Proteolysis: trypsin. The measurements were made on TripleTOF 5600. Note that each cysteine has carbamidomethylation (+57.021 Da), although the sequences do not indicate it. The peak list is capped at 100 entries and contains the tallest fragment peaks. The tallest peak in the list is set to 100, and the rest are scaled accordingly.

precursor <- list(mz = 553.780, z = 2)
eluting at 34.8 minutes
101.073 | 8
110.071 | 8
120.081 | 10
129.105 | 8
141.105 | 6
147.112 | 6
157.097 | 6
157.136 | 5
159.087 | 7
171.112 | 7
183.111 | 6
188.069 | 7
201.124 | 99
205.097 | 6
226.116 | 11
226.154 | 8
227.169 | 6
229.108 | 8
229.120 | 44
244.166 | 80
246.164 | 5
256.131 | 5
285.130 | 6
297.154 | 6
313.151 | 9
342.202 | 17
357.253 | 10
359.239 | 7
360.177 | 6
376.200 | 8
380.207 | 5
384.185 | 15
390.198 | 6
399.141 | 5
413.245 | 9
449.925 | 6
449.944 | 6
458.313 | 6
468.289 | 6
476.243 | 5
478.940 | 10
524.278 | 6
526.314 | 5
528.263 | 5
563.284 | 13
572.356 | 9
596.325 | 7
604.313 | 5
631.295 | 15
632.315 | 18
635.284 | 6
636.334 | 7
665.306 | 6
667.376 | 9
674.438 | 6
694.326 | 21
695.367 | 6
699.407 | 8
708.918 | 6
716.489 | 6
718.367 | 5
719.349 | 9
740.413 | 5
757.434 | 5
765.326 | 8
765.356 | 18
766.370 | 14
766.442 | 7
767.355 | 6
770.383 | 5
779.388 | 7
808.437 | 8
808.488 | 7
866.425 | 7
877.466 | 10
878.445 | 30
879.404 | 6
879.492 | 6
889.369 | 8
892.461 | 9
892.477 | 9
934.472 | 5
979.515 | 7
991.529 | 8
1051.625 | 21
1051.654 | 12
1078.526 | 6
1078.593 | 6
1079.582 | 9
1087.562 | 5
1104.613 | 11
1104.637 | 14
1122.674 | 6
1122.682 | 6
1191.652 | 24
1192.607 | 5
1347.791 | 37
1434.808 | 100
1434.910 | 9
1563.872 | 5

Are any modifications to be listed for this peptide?
No modification to report.

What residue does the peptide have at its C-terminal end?
K, lysine.

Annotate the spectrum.
y1 +K 147.112
y2 +P 244.166
y5 +GFD 563.284
y6 +M 694.326
y7 +A 765.356
y8 +I 878.445
y9 +I 991.529
b2 +DI 229.120
b3 +I 342.202
b4 +A 413.245
y2-18 226.154
a2 201.124
imm(F) 120.081

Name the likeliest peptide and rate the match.
DIIAMGFDPK
Reliability: very high
Could also be: none found

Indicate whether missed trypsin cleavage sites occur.
No, none.